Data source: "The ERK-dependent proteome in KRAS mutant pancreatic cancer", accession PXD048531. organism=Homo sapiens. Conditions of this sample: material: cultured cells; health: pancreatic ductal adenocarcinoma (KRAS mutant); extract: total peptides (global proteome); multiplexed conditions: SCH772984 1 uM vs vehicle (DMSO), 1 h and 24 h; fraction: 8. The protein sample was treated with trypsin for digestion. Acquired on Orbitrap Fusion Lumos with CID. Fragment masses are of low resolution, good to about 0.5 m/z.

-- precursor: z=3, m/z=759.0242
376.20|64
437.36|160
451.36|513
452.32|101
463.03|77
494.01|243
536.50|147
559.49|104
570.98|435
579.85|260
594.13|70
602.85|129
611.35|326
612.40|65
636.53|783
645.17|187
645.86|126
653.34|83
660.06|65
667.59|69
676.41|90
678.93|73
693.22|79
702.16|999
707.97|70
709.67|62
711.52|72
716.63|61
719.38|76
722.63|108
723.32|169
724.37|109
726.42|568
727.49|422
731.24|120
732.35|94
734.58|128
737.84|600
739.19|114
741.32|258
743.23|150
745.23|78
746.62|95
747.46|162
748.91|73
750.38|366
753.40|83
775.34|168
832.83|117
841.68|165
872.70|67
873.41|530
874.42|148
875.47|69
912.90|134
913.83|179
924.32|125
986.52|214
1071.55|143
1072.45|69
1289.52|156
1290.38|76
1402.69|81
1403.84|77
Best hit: (tmtpro)-MAC(cam)GAEFSMIM(ox)DC(cam)K(tmtpro) [near certain]
Mods: a TMTpro tag on the N-terminus, carbamidomethylation on C3, oxidation on M11, carbamidomethylation on C13 and a TMTpro tag on K14
Chemical formula: C82[13C]14H157N19[15N]4O29S5
Theoretical neutral mass: 2274.0472 Da
Explained intensity: 63%
Bonds covered: 9 of 13
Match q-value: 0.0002
Source protein: Protein RCC2 (RCC2, Q9P258)
Species: Homo sapiens
What each peak is:
702.16 b10^2+
636.53 b9-H2O^2+
726.42 y3
873.41 y4
451.36 y1
570.98 b8-H2O^2+
611.35 y2
579.85 b8^2+
741.32 y9^2+
494.01 y5^2+
986.52 y5
645.17 b9^2+
775.34 b11^2+
437.36 y4^2+
1289.52 b9
874.42 y4 iso1
536.50 b7^2+
1071.55 b7
912.90 b13^2+
602.85 y7^2+
924.32 b6
832.83 b12^2+
559.49 y6^2+
452.32 y1 iso1
676.41 y8^2+
753.40 prec-H2O^3+
1402.69 b10
1403.84 b10 iso1
1290.38 b9 iso1
1072.45 b7 iso1
612.40 y2 iso1